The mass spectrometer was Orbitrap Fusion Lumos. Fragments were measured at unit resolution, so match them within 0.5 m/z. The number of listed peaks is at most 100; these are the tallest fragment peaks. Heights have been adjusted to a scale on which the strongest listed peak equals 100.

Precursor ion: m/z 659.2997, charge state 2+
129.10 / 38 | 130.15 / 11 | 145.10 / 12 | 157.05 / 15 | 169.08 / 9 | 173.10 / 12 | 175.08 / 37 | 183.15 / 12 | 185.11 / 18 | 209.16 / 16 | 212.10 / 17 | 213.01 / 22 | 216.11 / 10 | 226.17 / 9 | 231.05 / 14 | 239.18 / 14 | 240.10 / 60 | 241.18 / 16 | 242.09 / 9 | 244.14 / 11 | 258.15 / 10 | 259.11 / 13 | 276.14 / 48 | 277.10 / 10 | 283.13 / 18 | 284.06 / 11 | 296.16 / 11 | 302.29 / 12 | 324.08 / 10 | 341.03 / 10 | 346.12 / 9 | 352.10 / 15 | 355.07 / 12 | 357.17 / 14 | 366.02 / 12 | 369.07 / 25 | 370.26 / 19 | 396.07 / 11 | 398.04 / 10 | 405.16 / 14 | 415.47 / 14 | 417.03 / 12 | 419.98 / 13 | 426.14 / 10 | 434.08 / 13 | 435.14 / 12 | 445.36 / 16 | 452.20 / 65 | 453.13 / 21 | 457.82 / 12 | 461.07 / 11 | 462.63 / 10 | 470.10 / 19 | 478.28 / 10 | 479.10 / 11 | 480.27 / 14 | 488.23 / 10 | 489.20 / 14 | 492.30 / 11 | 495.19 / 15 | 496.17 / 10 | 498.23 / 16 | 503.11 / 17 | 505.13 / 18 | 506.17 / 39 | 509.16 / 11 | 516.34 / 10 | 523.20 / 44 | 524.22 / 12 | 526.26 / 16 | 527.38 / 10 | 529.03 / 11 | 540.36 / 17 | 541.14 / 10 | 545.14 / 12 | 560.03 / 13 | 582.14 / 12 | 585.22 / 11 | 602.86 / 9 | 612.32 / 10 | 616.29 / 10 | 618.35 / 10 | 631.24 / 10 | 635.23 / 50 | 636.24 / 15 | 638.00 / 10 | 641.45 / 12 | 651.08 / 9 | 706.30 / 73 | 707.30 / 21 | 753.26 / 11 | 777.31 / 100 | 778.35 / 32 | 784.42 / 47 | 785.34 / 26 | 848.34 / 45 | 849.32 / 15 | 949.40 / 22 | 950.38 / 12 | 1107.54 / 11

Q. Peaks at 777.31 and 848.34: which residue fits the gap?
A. The gap equals 71.03 and corresponds to alanine (A), which has a residue mass of 71.04.

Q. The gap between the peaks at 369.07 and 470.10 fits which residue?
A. Measured gap 101.03 versus residue mass 101.05: a match to threonine (T).

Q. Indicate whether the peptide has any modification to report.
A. Yes. Reportable: ammonia loss on the N-terminus.

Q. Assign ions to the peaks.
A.
ion	m/z
y_1	175.08
y_2	276.14
y_3	405.16
y_4	506.17
y_5	635.23
y_6	706.30
y_7	777.31
y_8	848.34
y_9	949.40
b_2	240.10
b_3	369.07
b_4	470.10
b_5	541.14
y_1-H2O	157.05
y_2-NH3	259.11
y_4-H2O	488.23
y_4-NH3	489.20
b_3-NH3	352.10
b_4-H2O	452.20
b_5-H2O	523.20
a_2	212.10
a_3	341.03
y_5 13C	636.24
y_6 13C	707.30
y_7 13C	778.35
y_8 13C	849.32
y_9 13C	950.38

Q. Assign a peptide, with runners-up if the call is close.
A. (-17.03)-QQETAAAETETR
Probability: 99%

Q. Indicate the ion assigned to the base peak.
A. At m/z 777.31 the ion is y_7, which denotes the last 7 residues (AAETETR), charge 1+.

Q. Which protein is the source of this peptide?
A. Neurosecretory protein VGF (Vgf, P20156), residues 180 to 191.

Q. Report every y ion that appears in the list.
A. y1, y2, y3, y4, y5, y6, y7, y8 and y9.